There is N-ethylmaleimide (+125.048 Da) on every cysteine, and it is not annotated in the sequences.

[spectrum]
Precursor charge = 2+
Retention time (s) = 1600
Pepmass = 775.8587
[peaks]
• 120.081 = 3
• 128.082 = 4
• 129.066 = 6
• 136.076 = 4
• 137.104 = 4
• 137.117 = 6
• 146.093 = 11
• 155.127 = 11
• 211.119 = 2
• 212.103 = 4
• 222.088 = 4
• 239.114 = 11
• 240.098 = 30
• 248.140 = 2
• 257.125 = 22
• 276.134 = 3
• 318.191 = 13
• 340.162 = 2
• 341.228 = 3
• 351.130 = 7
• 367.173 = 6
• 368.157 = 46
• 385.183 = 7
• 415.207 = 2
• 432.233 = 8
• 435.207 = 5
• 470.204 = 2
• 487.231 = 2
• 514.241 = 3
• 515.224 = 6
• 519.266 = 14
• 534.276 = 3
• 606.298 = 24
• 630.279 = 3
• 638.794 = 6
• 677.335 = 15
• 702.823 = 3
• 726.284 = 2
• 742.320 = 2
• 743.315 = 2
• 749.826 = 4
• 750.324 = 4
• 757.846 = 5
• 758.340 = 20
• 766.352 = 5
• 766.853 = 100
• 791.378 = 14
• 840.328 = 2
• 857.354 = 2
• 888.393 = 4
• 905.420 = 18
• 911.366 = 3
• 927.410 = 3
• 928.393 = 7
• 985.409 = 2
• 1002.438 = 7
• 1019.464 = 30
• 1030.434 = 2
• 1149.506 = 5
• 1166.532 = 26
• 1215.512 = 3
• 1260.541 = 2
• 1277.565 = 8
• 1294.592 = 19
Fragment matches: [(155.127, "y1"), (318.191, "y2"), (432.233, "y3"), (519.266, "y4"), (606.298, "y5"), (677.335, "y6"), (791.378, "y7"), (905.420, "y8"), (1019.464, "y9"), (1166.532, "y10"), (1294.592, "y11"), (257.125, "b2"), (385.183, "b3"), (137.117, "y1-H2O"), (415.207, "y3-NH3"), (888.393, "y8-NH3"), (1002.438, "y9-NH3"), (1149.506, "y10-NH3"), (1277.565, "y11-NH3"), (638.794, "y11-H2O 2+"), (702.823, "y12-H2O 2+"), (239.114, "b2-H2O"), (240.098, "b2-NH3"), (367.173, "b3-H2O"), (368.157, "b3-NH3"), (514.241, "b4-H2O"), (515.224, "b4-NH3"), (743.315, "b6-NH3"), (857.354, "b7-NH3"), (927.410, "b8-H2O"), (928.393, "b8-NH3"), (1215.512, "b11-H2O"), (766.853, "prec-H2O 2+"), (248.140, "int QF-CO"), (276.134, "int QF"), (120.081, "imm. F"), (136.076, "imm. Y")]
Match: QQQFNNNASSNYK(+8.01) (99%)
Monoisotopic mass: 1549.7001 Da; Precursor error: +1.8 ppm; Backbone bonds with an ion: 11 of 12; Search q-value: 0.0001; Species: Drosophila melanogaster; Residues the ladder does not order: none

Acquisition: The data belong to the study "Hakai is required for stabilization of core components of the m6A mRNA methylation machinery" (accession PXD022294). The specimen is from Drosophila melanogaster. Enzyme used for proteolysis: trypsin. Spectra were recorded on Q Exactive Plus using HCD fragmentation.